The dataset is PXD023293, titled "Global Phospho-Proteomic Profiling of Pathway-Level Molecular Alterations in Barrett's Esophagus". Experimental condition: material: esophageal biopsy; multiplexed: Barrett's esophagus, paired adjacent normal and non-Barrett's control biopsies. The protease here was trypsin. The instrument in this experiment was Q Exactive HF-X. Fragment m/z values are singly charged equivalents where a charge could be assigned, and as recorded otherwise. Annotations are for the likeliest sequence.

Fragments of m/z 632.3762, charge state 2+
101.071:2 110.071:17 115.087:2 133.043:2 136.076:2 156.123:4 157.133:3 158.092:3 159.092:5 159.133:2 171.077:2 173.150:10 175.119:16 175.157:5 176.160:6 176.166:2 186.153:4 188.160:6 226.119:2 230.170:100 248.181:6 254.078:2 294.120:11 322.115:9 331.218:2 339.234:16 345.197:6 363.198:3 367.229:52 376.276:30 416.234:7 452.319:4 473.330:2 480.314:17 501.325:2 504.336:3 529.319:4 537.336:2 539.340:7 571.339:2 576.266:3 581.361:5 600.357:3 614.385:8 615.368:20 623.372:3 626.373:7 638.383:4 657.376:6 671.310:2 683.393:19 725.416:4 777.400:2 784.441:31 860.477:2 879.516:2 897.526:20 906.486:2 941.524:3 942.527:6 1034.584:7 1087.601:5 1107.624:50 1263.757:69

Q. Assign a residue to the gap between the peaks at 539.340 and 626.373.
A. The spacing comes out at 87.033. That corresponds to serine (S), residue mass 87.032.

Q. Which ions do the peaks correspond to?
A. 376.276 y1; 539.340 y2; 626.373 y3; 683.393 y4; 784.441 y5; 897.526 y6; 367.229 b1; 480.314 b2; 581.361 b3; 638.383 b4; 725.416 b5; 879.516 y6-H2O; 339.234 a1; 452.319 a2; 623.372 parent-H2O++; 110.071 immonium H; 136.076 immonium Y; 230.170 cleaved tag

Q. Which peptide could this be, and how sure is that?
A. (tmt)-HITGSYK(tmt), probability 99%

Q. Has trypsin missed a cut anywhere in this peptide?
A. Count: 0.

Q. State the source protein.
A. Lysine--tRNA ligase (KARS1, Q15046), residues 364 to 370.